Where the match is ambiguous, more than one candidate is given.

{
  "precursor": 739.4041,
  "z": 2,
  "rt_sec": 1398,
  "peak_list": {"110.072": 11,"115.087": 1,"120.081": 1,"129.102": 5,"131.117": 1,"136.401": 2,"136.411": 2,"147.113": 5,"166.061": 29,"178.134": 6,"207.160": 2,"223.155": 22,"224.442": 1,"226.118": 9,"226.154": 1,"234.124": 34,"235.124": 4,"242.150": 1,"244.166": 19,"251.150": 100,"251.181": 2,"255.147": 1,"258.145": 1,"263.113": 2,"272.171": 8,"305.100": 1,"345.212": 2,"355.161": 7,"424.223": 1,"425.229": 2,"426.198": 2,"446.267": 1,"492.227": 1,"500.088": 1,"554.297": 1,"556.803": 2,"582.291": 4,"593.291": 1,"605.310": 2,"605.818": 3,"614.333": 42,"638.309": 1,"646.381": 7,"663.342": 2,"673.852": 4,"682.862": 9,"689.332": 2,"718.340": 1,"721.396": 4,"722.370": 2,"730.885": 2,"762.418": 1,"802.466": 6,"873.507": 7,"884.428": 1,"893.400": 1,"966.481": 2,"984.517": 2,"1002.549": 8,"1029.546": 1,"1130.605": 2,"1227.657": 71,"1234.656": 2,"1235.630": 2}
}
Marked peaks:
147.11	y(1)
244.17	y(2)
345.21	y(3)
446.27	y(4)
646.38	y(6)
802.47	y(8)
873.51	y(9)
1002.55	y(10)
1130.61	y(11)
1227.66	y(12)
614.33	y(12) 2+
682.86	y(13) 2+
251.15	b(2)
605.31	b(5)
1234.66	b(12)
129.10	y(1)-H2O
226.15	y(2)-H2O
556.80	y(11)-H2O 2+
605.82	y(12)-NH3 2+
673.85	y(13)-H2O 2+
223.16	a(2)
730.89	p-NH3 2+
226.12	internal PQ
355.16	internal PQE
426.20	internal PQEA
582.29	internal PQEAGV
110.07	imm(H)
Best candidate: LHPQEAGVSLTTPK
Match confidence: near certain
Modified residues: none | Elemental formula: C65H108N18O21 | Calculated monoisotopic mass: 1476.7936 Da | Precursor error: +0.0 ppm | Bonds covered: 11 of 13 | Taxon: Psylliodes chrysocephalus | Residues whose order the peaks leave open: G7-V8, S9-L10

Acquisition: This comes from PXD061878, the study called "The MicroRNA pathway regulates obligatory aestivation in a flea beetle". The sample originates from Psylliodes chrysocephalus. Recorded for this sample: material: whole body, adult females (pool of 4). enzyme=trypsin. These are HCD spectra acquired on Q Exactive.